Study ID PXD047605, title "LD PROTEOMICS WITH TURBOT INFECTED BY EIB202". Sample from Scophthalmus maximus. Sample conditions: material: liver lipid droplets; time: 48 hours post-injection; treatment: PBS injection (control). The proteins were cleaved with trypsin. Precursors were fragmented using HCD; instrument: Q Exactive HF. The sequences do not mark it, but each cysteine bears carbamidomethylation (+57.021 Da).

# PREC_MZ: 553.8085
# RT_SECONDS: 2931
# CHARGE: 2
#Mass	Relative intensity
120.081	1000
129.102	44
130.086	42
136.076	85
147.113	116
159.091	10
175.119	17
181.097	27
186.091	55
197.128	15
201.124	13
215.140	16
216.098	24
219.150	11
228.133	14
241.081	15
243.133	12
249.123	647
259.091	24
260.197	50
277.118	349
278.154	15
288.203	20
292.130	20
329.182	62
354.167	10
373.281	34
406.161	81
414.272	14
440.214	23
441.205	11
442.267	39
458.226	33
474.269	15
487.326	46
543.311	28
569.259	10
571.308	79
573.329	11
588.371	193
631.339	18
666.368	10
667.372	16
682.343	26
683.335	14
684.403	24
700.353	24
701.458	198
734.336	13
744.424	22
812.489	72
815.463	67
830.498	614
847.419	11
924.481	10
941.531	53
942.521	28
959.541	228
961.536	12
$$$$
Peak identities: 147.113 y1; 260.197 y2; 373.281 y3; 487.326 y4; 588.371 y5; 701.458 y6; 830.498 y7; 959.541 y8; 277.118 b2; 406.161 b3; 734.336 b6; 847.419 b7; 129.102 y1-H2O; 130.086 y1-NH3; 812.489 y7-H2O; 941.531 y8-H2O; 942.521 y8-NH3; 249.123 a2; 197.128 LT-H2O internal; 215.140 LT internal; 216.098 TN internal; 228.133 NL internal; 241.081 EE-H2O internal; 243.133 EL internal; 259.091 EE internal; 329.182 LTN internal; 442.267 LTNL internal; 458.226 ELTN internal; 120.081 immonium F
Proposed sequence: FEELTNLIK 0.99
Molecular formula: C51H83N11O16 | Error: +0.5 ppm | Bond coverage: 8 of 8 | Protein match: Eukaryotic translation initiation factor 3 subunit C (eif3c, A0A2U9CM80) | Position in protein: 56-64 | Order not fixed by the main ion series: none